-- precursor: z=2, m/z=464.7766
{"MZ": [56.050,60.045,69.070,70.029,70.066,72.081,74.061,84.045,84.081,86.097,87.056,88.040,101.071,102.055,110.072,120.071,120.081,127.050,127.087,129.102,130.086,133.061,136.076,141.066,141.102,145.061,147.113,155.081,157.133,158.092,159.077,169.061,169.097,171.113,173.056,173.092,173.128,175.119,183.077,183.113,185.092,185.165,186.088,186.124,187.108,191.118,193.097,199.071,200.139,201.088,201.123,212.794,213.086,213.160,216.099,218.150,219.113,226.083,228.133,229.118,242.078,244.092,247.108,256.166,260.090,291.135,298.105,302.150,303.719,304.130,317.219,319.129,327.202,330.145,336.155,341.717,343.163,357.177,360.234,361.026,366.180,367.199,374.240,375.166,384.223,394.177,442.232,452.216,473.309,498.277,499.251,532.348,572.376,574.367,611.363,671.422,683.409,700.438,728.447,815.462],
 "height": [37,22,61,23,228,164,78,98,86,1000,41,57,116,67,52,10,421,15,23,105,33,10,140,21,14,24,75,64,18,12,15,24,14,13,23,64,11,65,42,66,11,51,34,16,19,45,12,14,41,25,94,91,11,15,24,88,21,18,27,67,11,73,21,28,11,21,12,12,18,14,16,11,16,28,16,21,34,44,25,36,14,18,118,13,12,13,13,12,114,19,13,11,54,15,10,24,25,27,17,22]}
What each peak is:
147.11	y1
218.15	y2
317.22	y3
374.24	y4
473.31	y5
572.38	y6
700.44	y7
815.46	y8
229.12	b2
357.18	b3
129.10	y1-18
130.09	y1-17
200.14	y2-18
683.41	y7-17
201.12	a2
228.13	internal GVA
256.17	internal VVG
327.20	internal QVV
343.16	internal DQV
384.22	internal QVVG
442.23	internal DQVV
72.08	imm. V
84.05	imm. Q-17
84.08	imm. K-17
86.10	imm. L/I
88.04	imm. D
101.07	imm. Q
Candidate: IDQVVGVAK
Certainty: 99%
Formula: C41H73N11O13
Theoretical neutral mass: 927.5389 Da
Error: -0.3 ppm
Share of listed intensity explained: 49%
Bond coverage: 8 of 8
Protein match: Adenylosuccinate synthetase (purA, A0ABN9YI06)
Taxon: Fructobacillus tropaeoli
Order not fixed by the main ion series: none

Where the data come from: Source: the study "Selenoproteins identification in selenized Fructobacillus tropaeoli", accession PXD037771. The sample was obtained from Fructobacillus tropaeoli. Experimental condition: strain: CRL 2034; material: cell-free extract; medium: MRSf; time: 24 h growth; extract: size-exclusion chromatography selenium peak fraction, trypsin digest. Proteins were digested with trypsin. Fragmentation by HCD; spectra measured on Q Exactive HF.